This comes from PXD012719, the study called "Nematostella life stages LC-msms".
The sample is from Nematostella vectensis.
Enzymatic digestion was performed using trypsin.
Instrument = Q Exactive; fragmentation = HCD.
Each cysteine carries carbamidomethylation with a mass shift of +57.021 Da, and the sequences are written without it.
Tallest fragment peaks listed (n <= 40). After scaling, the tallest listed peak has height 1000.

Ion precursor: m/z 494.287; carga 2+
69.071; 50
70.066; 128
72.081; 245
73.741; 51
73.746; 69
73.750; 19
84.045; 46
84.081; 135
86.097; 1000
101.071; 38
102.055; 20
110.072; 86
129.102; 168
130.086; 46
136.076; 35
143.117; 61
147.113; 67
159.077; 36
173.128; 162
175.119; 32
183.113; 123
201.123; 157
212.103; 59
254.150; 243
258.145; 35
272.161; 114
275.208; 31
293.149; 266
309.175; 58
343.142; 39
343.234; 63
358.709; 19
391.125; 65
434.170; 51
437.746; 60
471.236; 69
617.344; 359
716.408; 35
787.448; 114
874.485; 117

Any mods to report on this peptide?
No reportable modification.

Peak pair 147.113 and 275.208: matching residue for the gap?
Observed 128.095, residue mass 128.095, matched to lysine (K).

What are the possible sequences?
ISAVPNMKK [confident]

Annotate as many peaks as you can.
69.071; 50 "unknown"
70.066; 128 "imm(P)"
72.081; 245 "imm(V)"
73.741; 51 "unknown"
73.746; 69 "unknown"
73.750; 19 "unknown"
84.045; 46 "unknown"
84.081; 135 "imm(K-NH3)"
86.097; 1000 "imm(L/I)"
101.071; 38 "unknown"
102.055; 20 "unknown"
110.072; 86 "unknown"
129.102; 168 "y1-H2O"
130.086; 46 "y1-NH3"
136.076; 35 "unknown"
143.117; 61 "unknown"
147.113; 67 "y1"
159.077; 36 "int. SA"
173.128; 162 "a2"
175.119; 32 "unknown"
183.113; 123 "b2-H2O"
201.123; 157 "b2"
212.103; 59 "int. PN"
254.150; 243 "b3-H2O"
258.145; 35 "int. SAV"
272.161; 114 "b3"
275.208; 31 "y2"
293.149; 266 "unknown"
309.175; 58 "y5²⁺"
343.142; 39 "int. PNM"
343.234; 63 "unknown"
358.709; 19 "y6²⁺"
391.125; 65 "unknown"
434.170; 51 "unknown"
437.746; 60 "y8²⁺"
471.236; 69 "int. PNMK"
617.344; 359 "y5"
716.408; 35 "y6"
787.448; 114 "y7"
874.485; 117 "y8"

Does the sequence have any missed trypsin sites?
1, located after K8.